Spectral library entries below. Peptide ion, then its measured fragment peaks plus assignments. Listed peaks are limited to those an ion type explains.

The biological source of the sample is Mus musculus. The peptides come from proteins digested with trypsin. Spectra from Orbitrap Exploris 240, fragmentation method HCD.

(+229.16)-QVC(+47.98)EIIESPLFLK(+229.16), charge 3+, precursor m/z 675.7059
[120.079, 22%] Imm-F
[183.146, 33%] internal PL-CO
[185.089, 11%] internal SP
[211.141, 24%] internal PL
[230.167, 27%] intact tag
[358.223, 31%] b1
[376.270, 60%] y1
[429.295, 10%] a2
[457.290, 75%] b2
[489.352, 78%] y2
[608.282, 22%] b3
[636.418, 100%] y3
[709.330, 13%] a4
[737.321, 100%] b4
[749.499, 33%] y4
[846.552, 25%] y5
[847.554, 27%] y5 iso1
[850.410, 14%] b5
Confidence: very likely

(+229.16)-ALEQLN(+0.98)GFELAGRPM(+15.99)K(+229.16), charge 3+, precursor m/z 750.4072
[120.079, 20%] Imm-F
[230.166, 56%] intact tag
[273.208, 17%] a1
[301.202, 31%] b1
[376.270, 17%] y1
[414.285, 21%] b2
[515.332, 8%] a3
[543.326, 33%] b3
[556.357, 43%] y3-CH4SO
[620.354, 8%] y3
[643.389, 9%] a4
[643.864, 68%] y10-CH4SO^2+
[671.382, 45%] b4
[675.862, 8%] y10^2+
[676.363, 10%] y10^2+ iso1
[729.072, 56%] p-CH4SO^3+
[729.406, 100%] p-CH4SO^3+ iso1
[784.463, 27%] b5
[815.430, 7%] b13^2+
[899.489, 39%] b6
[956.510, 17%] b7
[1129.598, 13%] y8-NH3
[1232.615, 12%] b9
[1286.722, 11%] y10-CH4SO
[1401.746, 13%] y11-CH4SO
Confidence: near certain

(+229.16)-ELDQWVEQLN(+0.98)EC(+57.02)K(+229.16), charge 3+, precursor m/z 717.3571
[159.089, 62%] Imm-W
[201.120, 3%] internal LD-CO
[217.079, 4%] internal N(+0.98)E-CO
[229.115, 7%] internal LD
[230.166, 17%] intact tag
[240.094, 8%] internal EQ-H2O
[245.073, 3%] internal N(+0.98)E
[258.104, 4%] internal EQ
[359.207, 7%] b1
[376.270, 16%] y1
[472.290, 7%] b2
[536.298, 39%] y2
[587.314, 50%] b3
[647.328, 5%] y3-H2O
[665.338, 27%] y3
[687.376, 12%] a4
[715.370, 100%] b4
[762.353, 3%] y4-H2O
[763.336, 5%] y4-NH3
[780.362, 57%] y4
[873.452, 20%] a5
[893.445, 15%] y5
[901.446, 50%] b5
[972.518, 3%] a6
[1000.513, 14%] b6
[1004.476, 5%] y6-NH3
[1129.553, 10%] b7
[1150.541, 4%] y7
Confidence: near certain